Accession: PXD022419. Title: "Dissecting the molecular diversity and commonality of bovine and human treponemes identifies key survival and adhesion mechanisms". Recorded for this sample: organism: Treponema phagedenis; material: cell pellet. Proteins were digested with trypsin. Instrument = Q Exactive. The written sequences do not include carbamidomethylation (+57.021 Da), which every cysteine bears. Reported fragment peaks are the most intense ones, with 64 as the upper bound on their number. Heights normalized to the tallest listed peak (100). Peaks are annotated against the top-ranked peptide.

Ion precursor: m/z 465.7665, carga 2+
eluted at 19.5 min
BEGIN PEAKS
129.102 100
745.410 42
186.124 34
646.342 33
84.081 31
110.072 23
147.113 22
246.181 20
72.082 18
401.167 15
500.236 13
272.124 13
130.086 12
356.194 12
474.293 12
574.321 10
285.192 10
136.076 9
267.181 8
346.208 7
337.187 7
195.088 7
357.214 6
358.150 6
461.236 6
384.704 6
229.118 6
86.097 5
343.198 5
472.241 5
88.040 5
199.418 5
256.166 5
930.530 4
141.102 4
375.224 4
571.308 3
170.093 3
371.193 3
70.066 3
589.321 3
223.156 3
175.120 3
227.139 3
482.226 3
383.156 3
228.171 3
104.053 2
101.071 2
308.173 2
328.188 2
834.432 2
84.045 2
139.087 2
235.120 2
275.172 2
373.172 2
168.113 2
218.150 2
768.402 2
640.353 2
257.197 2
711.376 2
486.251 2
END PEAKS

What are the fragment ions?
| m/z | ion |
|---|---|
| 147.11 | y(1) |
| 246.18 | y(2) |
| 375.22 | y(3) |
| 474.29 | y(4) |
| 589.32 | y(5) |
| 646.34 | y(6) |
| 745.41 | y(7) |
| 186.12 | b(2) |
| 285.19 | b(3) |
| 129.10 | y(1)-H2O |
| 130.09 | y(1)-NH3 |
| 228.17 | y(2)-H2O |
| 357.21 | y(3)-H2O |
| 571.31 | y(5)-H2O |
| 168.11 | b(2)-H2O |
| 267.18 | b(3)-H2O |
| 257.20 | a(3) |
| 930.53 | prec |
| 272.12 | internal VGD |
| 328.19 | internal VEV |
| 371.19 | internal VGDV |
| 401.17 | internal GDVE |
| 72.08 | V immonium |
| 84.05 | E-H2O immonium |
| 84.08 | K-NH3 immonium |
| 88.04 | D immonium |

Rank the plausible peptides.
GKVGDVEVK
Estimated confidence: very high, 99%

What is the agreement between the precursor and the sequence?
We calculate m/z 465.7664, so the error is +0.3 ppm.

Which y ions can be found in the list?
y1, y2, y3, y4, y5, y6 and y7.